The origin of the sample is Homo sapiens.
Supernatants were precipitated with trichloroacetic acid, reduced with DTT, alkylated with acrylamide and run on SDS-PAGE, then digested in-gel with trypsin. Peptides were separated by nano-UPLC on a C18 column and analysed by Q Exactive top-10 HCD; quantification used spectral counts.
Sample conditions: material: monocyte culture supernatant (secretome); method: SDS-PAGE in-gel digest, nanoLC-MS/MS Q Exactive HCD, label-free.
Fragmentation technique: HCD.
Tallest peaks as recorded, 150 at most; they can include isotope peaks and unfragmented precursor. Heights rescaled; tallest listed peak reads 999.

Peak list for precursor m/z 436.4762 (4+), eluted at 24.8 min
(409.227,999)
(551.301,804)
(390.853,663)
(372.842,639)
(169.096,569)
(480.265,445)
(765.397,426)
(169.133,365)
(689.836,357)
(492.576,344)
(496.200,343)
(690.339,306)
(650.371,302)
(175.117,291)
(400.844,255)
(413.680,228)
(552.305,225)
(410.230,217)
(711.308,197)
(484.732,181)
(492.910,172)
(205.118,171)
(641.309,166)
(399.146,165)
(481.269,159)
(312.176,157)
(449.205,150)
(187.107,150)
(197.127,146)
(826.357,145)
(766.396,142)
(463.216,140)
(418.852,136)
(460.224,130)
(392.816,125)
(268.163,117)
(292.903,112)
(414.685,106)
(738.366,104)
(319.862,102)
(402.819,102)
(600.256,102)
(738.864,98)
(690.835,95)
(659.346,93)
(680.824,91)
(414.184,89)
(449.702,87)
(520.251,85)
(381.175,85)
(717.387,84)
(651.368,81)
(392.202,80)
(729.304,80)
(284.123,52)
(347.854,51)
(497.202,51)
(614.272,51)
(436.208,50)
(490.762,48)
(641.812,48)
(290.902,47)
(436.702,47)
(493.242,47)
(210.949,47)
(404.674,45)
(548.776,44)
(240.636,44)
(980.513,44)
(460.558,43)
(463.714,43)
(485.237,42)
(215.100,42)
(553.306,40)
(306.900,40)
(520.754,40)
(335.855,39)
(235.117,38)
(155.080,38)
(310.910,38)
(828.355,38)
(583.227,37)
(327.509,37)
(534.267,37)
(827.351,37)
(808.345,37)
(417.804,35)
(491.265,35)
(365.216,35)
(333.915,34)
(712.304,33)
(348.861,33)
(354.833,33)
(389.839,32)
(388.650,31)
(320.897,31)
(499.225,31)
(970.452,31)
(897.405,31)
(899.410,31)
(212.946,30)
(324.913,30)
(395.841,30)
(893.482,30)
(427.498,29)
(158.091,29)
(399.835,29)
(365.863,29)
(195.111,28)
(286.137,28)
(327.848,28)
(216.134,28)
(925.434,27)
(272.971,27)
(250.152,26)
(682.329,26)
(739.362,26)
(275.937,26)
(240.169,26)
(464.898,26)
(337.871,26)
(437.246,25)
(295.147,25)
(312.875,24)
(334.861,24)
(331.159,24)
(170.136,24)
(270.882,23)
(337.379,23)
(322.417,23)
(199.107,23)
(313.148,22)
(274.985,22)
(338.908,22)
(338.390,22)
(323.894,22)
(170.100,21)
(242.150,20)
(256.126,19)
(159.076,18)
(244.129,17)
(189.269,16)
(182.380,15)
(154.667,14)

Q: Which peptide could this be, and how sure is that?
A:
#1 APVPPGEDSKDVAAPHR (high)

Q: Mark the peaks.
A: y1 at 175.117, y2 at 312.176, y3 at 409.227, y3++ at 205.118, y4 at 480.265, y4++ at 240.636, y5 at 551.301, y6 at 650.371, y7 at 765.397, y8 at 893.482, y9 at 980.513, y9++ at 490.762, y9+++ at 327.509, y12++ at 641.309, y13++ at 689.836, y13+++ at 460.224, y14++ at 738.366, y14+++ at 492.576, b2 at 169.096, b3 at 268.163, b4 at 365.216, y1-NH3 at 158.091, y2-NH3 at 295.147, y3-NH3 at 392.202, y13-H2O++ at 680.824, b3-H2O at 250.152, a3 at 240.169, int(PG) at 155.080, int(PV-CO) at 169.133, int(DV-CO) at 187.107, int(PP) at 195.111, int(PV) at 197.127, int(DV) at 215.100, int(SK) at 216.134, int(PH) at 235.117, int(VAA) at 242.150, int(KD) at 244.129, int(PGE) at 284.123, int(DVA) at 286.137, int(DSK-H2O) at 313.148, int(DSK) at 331.159, int(PPGE) at 381.175, int(PGED) at 399.146, int(PPGED) at 496.200, int(PGEDSK) at 614.272, b2 M+1 at 170.100, int(PV-CO) M+1 at 170.136, y3 M+1 at 410.230, y13+++ M+1 at 460.558, y4 M+1 at 481.269, y9++ M+1 at 491.265, y14+++ M+1 at 492.910, y14+++ M+2 at 493.242, int(PPGED) M+1 at 497.202, y5 M+1 at 552.305, y5 M+2 at 553.306, y12++ M+1 at 641.812, y6 M+1 at 651.368, y13++ M+1 at 690.339, y13++ M+2 at 690.835, y14++ M+1 at 738.864, y14++ M+2 at 739.362, y7 M+1 at 766.396

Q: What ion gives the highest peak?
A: Ion y3 is the peak at m/z 409.227: the last 3 residues (PHR), charge 1+.

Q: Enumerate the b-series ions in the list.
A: b2, b3 and b4.